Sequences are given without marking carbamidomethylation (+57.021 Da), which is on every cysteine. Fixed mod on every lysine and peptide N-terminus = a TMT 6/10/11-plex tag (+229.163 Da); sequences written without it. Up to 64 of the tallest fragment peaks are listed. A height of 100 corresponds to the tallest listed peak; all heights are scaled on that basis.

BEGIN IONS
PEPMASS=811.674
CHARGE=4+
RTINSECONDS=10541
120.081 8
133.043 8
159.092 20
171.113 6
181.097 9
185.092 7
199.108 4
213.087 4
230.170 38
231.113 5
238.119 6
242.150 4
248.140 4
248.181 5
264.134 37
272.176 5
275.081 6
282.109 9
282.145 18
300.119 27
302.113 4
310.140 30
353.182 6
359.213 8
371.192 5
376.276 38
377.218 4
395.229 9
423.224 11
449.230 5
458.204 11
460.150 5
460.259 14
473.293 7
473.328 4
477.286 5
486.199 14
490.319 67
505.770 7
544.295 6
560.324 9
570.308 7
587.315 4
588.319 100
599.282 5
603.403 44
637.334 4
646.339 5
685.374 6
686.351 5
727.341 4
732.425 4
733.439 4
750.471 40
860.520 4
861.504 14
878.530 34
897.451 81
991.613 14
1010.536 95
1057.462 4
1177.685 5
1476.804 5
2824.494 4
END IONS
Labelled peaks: 120.081 is imm(F), 133.043 is imm(C(cam)), 159.092 is imm(W), 171.113 is int. LG, 181.097 is int. PT-H2O, 185.092 is int. PS, 199.108 is int. PT, 213.087 is int. PD, 230.170 is intact tag, 242.150 is int. IQ, 275.081 is int. GGC, 282.109 is int. PSD-H2O, 300.119 is int. PSD, 302.113 is int. DW, 310.140 is int. PPD, 359.213 is b1, 371.192 is int. PTTA, 376.276 is y1, 423.224 is int. PPDL, 460.150 is int. CPSD, 460.259 is b2, 473.293 is y2-NH3, 486.199 is int. PSDW, 490.319 is y2, 560.324 is a3, 570.308 is b3-H2O, 588.319 is b3, 599.282 is int. PSDWI, 603.403 is y3, 685.374 is b4, 727.341 is int. PSDWIQ, 733.439 is y4-NH3, 750.471 is y4, 861.504 is y5-NH3, 878.530 is y5, 897.451 is b6, 991.613 is y6, 1010.536 is b7, 1177.685 is y7, 1476.804 is y10
First choice: ETQPPDLPTTALGGCPSDWIQFLNK, probability 0.99
PTMs: only the fixed ones; Chemical formula: C140[13C]8H229N33[15N]2O44S; Calculated mass: 3242.6687 Da; From protein: C-type mannose receptor 2 (MRC2, Q9UBG0); Residues: 958-982; Neutral mass: 3242.667 Da

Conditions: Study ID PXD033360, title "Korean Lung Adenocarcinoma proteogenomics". Sample species: Homo sapiens. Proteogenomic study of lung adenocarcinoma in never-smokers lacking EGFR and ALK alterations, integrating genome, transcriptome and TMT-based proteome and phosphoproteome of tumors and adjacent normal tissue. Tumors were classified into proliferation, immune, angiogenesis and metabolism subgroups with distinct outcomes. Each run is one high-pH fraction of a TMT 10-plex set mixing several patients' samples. Digestion of the proteins employed trypsin. Tandem mass spectra were obtained on Q Exactive by means of HCD fragmentation.